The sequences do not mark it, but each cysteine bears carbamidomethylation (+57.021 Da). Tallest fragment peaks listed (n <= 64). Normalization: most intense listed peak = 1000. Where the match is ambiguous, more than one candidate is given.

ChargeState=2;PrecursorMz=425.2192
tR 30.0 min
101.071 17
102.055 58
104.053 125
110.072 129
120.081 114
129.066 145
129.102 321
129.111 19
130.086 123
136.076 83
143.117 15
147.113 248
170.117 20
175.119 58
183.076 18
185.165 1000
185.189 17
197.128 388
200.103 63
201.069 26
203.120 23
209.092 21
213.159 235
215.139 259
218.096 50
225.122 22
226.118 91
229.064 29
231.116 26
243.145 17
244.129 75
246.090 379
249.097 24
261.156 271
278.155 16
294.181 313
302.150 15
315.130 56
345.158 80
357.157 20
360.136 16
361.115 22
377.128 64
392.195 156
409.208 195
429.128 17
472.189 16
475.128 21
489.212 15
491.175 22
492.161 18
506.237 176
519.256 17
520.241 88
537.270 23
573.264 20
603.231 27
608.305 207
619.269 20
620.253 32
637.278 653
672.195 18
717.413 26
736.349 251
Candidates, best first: {"IVMNMNK": "99%"}
Modified residues: none
Elemental formula: C35H64N10O10S2
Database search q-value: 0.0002
Measured neutral mass: 848.424 Da
Order not fixed by the main ion series: none
Ions assigned: 104.053 (imm. M), 129.102 (y1-H2O), 130.086 (y1-NH3), 147.113 (y1), 185.165 (a2), 203.120 (internal VM-CO), 213.159 (b2), 218.096 (internal MN-CO), 231.116 (internal VM), 243.145 (y2-H2O), 244.129 (y2-NH3), 246.090 (internal MN), 261.156 (y2), 345.158 (internal VMN), 360.136 (internal NMN), 377.128 (internal MNM), 392.195 (y3), 489.212 (y4-NH3), 491.175 (internal MNMN), 506.237 (y4), 620.253 (y5-NH3), 637.278 (y5), 736.349 (y6)

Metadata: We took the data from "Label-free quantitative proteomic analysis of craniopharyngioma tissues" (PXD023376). Sample origin: Homo sapiens. Recorded for this sample: material: tumor tissue; clinical group: papillary craniopharyngioma. The proteins were cleaved with trypsin. Fragment spectra were generated by HCD and measured on Q Exactive Plus.